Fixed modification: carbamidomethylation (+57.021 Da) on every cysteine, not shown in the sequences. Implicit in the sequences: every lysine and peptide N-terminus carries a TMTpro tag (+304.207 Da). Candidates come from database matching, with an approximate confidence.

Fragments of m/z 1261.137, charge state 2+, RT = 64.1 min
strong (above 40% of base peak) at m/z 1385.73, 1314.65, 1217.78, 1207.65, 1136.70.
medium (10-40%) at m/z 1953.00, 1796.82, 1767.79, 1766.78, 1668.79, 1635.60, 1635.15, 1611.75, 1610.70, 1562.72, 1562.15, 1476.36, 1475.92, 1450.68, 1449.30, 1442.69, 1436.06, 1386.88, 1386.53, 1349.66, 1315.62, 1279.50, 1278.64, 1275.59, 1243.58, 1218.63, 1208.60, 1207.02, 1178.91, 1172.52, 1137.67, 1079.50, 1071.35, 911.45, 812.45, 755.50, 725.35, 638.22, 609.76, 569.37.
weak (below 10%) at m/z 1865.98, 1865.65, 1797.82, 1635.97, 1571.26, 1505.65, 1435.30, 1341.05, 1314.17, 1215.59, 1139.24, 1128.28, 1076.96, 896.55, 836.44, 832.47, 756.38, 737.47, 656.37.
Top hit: TYSVGVCTAAAGPEQGGCK
Estimated confidence: 99%
Next best: nothing close
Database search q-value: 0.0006
Neutral mass: 2520.259 Da
Residues the ladder does not order: T1-Y2, P13-E14, G16-K19
Marked peaks: 725.35 y4, 1079.50 y7, 1136.70 y8, 1207.65 y9, 1278.64 y10, 1349.66 y11, 1450.68 y12, 1610.70 y13, 1766.78 y15, 1865.98 y16, 1953.00 y17, 569.37 b2, 656.37 b3, 755.50 b4, 812.45 b5, 911.45 b6, 1172.52 b8, 1243.58 b9, 1314.65 b10, 1385.73 b11, 1442.69 b12, 1668.79 b14, 1796.82 b15, 836.44 y5-NH3, 638.22 b3-H2O, 737.47 b4-H2O, 1215.59 a9, 756.38 b4 isotope, 1137.67 y8 isotope, 1208.60 y9 isotope, 1279.50 y10 isotope, 1315.62 b10 isotope, 1611.75 y13 isotope, 1767.79 y15 isotope, 1797.82 b15 isotope

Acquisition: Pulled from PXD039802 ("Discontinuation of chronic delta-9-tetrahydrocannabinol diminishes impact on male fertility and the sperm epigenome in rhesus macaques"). Species sampled: Macaca mulatta. Conditions of this sample: run type: fraction series; material: seminal fluid; mixed conditions: pre-THC, moderate THC, heavy THC and post-discontinuation samples plus pooled reference. Digested with trypsin. The mass spectrometer was Orbitrap Fusion. Expect fragment mass errors of up to 0.5 m/z.